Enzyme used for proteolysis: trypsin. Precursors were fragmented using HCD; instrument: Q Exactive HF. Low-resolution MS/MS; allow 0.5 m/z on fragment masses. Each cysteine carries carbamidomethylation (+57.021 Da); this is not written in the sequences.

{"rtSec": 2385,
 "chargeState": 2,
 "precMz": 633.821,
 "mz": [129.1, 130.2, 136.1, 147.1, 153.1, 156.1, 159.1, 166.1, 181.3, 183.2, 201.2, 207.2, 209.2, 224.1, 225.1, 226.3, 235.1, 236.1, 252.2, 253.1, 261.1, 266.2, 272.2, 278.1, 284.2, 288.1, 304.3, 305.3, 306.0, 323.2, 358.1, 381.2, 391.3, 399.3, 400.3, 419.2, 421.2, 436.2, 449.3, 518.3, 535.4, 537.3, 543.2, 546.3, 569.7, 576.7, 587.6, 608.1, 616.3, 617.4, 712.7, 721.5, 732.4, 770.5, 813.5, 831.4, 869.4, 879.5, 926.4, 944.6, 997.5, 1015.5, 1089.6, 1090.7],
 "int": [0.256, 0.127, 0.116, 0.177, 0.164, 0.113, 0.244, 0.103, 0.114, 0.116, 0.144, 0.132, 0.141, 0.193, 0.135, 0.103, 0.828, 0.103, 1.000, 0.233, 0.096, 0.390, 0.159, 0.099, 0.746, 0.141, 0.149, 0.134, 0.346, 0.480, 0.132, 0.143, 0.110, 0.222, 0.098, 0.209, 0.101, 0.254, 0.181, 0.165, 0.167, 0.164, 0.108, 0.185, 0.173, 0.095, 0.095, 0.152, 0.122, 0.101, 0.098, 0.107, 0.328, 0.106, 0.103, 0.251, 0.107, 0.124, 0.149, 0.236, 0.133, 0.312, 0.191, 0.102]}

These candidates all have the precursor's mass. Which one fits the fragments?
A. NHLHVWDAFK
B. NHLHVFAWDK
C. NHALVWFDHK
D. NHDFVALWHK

Choose C, NHALVWFDHK. Count the b and y ions that match: 4 for A, 4 for B, 14 for C and 6 for D.

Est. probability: 99%
Assignments:
mz,ion
147.1,y_1
284.2,y_2
399.3,y_3
546.3,y_4
732.4,y_5
831.4,y_6
944.6,y_7
1015.5,y_8
252.2,b_2
323.2,b_3
436.2,b_4
535.4,b_5
721.5,b_6
129.1,y_1-H2O
266.2,y_2-H2O
381.2,y_3-H2O
813.5,y_6-H2O
235.1,b_2-NH3
306.0,b_3-NH3
419.2,b_4-NH3
518.3,b_5-NH3
224.1,a_2
159.1,W immonium